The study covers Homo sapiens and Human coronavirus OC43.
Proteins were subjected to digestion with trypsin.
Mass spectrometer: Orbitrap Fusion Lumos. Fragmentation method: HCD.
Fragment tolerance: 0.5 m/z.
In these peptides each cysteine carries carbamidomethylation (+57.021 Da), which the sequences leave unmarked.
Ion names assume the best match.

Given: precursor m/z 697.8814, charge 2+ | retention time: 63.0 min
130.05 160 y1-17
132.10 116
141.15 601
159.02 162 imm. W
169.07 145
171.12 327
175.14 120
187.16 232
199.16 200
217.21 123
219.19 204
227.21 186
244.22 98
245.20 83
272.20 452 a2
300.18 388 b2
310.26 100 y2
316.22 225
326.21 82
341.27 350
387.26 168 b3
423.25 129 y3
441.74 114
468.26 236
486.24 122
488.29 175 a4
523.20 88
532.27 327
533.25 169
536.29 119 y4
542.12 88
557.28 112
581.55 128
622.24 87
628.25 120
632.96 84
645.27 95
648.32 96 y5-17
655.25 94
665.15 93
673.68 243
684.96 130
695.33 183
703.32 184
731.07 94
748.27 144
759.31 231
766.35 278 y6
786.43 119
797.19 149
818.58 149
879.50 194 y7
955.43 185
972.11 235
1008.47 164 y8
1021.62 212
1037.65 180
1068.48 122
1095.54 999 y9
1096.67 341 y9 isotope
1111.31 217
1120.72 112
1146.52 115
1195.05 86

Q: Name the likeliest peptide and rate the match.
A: LWSEITELLYK
Match confidence: high, 99%